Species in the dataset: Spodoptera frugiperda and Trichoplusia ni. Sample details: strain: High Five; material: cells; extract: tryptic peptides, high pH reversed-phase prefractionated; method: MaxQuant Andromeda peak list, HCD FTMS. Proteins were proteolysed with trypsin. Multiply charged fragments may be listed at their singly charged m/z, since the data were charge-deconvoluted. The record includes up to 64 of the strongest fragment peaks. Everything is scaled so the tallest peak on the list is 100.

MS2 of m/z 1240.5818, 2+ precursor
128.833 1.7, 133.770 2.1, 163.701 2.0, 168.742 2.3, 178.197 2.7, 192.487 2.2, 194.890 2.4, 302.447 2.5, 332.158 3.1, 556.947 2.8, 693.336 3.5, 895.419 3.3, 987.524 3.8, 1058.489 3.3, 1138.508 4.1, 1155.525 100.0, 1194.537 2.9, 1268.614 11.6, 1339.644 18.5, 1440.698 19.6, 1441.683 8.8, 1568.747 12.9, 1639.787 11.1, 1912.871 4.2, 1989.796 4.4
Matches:
1) FTTAFGDTAQTAIPYAMNGEFAR (high)
PTMs: none; Formula: C111H162N28O35S; Backbone bonds with an ion: 10 of 22; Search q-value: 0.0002; Residues the ladder does not order: F1-F5, G6-T8, A16-M17, N18-R23
Assigned peaks:
332.16 → b3-H2O
693.34 → y6
895.42 → y8
1058.49 → y9
1138.51 → y10-NH3
1155.53 → y10
1194.54 → b12-H2O
1268.61 → y11
1339.64 → y12
1440.70 → y13
1568.75 → y14
1639.79 → y15
1912.87 → y18